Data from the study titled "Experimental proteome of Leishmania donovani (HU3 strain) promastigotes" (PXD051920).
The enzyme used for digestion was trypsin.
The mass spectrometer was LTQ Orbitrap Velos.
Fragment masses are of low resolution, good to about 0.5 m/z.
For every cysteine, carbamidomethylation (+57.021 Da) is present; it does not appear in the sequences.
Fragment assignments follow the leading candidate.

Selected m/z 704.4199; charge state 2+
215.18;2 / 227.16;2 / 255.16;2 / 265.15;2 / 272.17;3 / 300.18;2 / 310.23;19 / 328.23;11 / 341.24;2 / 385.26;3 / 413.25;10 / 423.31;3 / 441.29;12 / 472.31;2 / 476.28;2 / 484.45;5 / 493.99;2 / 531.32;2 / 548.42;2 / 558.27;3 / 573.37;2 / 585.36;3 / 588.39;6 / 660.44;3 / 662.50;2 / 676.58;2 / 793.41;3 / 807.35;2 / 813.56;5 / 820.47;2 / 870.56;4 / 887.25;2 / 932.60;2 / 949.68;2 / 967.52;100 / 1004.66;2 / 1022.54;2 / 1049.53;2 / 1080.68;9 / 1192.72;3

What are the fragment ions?
| m/z | ion |
|---|---|
| 531.32 | y4 |
| 660.44 | y5 |
| 870.56 | y7 |
| 967.52 | y8 |
| 484.45 | y8²⁺ |
| 1080.68 | y9 |
| 215.18 | b2 |
| 328.23 | b3 |
| 441.29 | b4 |
| 272.17 | y2-H2O |
| 385.26 | y3-H2O |
| 949.68 | y8-H2O |
| 588.39 | y10-H2O²⁺ |
| 310.23 | b3-H2O |
| 423.31 | b4-H2O |
| 413.25 | a4 |

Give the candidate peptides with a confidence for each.
ITILPPLEQIDR
Assignment confidence: 99%